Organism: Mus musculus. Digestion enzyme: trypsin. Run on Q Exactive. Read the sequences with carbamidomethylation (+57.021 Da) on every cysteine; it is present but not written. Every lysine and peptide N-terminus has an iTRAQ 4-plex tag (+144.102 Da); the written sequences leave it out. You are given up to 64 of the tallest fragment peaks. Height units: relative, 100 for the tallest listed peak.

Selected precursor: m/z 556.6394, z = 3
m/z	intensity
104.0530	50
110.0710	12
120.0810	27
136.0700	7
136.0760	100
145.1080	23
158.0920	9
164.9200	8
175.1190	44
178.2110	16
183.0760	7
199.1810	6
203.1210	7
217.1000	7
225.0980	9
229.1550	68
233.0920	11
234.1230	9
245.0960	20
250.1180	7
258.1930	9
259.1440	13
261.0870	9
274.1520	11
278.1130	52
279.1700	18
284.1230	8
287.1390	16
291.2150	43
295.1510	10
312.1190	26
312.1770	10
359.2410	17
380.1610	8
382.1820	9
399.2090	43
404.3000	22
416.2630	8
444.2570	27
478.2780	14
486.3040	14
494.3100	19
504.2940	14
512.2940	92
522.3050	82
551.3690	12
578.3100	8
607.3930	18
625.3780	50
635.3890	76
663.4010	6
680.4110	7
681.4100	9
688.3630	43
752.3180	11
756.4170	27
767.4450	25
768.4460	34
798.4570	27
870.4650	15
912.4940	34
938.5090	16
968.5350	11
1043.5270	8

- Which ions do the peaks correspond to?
  y(1) +R 175.12
y(2) +H 312.18
y(3) +S 399.21
y(4) +L 512.29
y(5) +L 625.38
y(6) +M 756.42
y(7) +N 870.47
b(1) +I 258.19
b(2) +T 359.24
b(3) +Y 522.31
b(4) +L 635.39
b(5) +Y 798.46
b(6) +N 912.49
b(7) +M 1043.53
y(1)-NH3 158.09
y(2)-NH3 295.15
y(3)-NH3 382.18
b(3)-H2O 504.29
a(3) 494.31
a(4) 607.39
int. SH 225.10
int. YN-CO 250.12
int. YN 278.11
M immonium 104.05
H immonium 110.07
Y immonium 136.08
whole tag 145.11

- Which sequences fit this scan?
  ITYLYNMLLSHR (99%)